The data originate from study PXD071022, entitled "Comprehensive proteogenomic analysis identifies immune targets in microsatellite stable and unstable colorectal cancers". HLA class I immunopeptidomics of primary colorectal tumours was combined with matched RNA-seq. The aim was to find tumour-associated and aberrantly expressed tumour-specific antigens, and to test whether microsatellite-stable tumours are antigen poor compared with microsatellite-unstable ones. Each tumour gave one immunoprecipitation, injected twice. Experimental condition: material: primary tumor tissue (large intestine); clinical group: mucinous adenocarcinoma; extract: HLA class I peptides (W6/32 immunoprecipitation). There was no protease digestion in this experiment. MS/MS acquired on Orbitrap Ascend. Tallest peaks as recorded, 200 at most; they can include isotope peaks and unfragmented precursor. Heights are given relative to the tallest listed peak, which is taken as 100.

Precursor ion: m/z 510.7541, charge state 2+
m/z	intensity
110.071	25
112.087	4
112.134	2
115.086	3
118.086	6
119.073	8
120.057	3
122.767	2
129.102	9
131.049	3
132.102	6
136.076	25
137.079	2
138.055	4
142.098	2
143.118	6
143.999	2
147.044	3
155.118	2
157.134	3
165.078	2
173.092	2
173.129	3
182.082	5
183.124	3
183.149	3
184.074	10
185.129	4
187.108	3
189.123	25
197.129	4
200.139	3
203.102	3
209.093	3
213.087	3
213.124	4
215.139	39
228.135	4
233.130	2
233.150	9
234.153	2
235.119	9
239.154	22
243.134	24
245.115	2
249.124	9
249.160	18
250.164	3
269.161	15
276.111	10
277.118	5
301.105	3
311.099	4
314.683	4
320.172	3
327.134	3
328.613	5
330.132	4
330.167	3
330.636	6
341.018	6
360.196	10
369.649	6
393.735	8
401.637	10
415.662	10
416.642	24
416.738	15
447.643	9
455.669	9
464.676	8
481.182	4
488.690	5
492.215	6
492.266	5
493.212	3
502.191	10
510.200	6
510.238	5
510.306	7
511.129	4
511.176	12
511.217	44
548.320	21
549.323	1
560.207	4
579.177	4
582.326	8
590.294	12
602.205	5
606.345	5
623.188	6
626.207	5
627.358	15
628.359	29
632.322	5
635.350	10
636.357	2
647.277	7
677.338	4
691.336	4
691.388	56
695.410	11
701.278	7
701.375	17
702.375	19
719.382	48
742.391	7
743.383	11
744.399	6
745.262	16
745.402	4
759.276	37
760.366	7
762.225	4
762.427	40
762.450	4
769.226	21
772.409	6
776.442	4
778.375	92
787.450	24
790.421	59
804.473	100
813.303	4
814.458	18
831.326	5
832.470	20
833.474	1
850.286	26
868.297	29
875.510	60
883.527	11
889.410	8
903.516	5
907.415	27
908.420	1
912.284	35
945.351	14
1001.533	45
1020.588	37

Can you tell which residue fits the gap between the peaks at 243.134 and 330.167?
The peaks are 87.033 apart, matching serine (S) with residue mass 87.032.

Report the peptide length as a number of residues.
The peptide has 9 residues.

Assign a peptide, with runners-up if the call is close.
IESTYGTHI, 0.99

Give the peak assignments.
y1 = 132.10; y2 = 269.16; y5 = 590.29; y6 = 691.34; y7 = 778.38; y8 = 907.42; b2 = 243.13; b3 = 330.17; b8 = 889.41; y7-H2O = 760.37; a2 = 215.14; imm H = 110.07; imm Y = 136.08; imm Y isotope = 137.08; y8 isotope = 908.42

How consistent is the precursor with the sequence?
Against the calculated m/z of 510.7535, the error is +1.2 ppm.